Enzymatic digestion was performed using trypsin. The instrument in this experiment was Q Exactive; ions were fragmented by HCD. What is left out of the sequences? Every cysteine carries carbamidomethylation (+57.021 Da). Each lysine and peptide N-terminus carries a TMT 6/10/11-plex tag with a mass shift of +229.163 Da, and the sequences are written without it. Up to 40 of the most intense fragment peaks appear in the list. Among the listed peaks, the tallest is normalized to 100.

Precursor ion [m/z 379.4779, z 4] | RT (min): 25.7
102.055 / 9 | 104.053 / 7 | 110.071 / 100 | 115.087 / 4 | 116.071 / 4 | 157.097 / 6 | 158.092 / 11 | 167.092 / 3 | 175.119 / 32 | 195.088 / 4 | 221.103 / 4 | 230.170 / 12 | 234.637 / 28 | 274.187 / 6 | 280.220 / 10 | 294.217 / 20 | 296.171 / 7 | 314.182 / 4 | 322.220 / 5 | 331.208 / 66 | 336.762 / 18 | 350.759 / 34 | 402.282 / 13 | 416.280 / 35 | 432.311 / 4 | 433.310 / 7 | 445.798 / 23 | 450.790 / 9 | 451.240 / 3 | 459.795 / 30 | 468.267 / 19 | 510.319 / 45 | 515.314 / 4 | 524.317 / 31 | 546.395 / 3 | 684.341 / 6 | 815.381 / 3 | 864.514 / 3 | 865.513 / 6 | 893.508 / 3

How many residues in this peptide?
Its length is 9 residues.

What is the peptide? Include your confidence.
KLMSEHGVR
Est. probability: 0.99

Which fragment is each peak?
y1 +R (175.12), y2 +V (274.19), y3 +G (331.21), y4 +H (468.27), y4(2+) (234.64), y6 +SE (684.34), y7 +M (815.38), b1(2+) +K (294.22), b2(2+) +L (350.76), b3(2+) +M (416.28), b4(2+) +S (459.80), b5(2+) +E (524.32), y1-NH3 (158.09), y3-NH3 (314.18), y4-NH3 (451.24), b4-H2O(2+) (450.79), b5-H2O(2+) (515.31), internal GV (157.10), internal HG-CO (167.09), internal HG (195.09), imm E (102.06), imm M (104.05), imm H (110.07), cleaved tag (230.17)

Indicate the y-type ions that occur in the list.
y1, y2, y3, y4, y6 and y7.

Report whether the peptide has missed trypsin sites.
The missed-cleavage count is 1, with no cut after K1.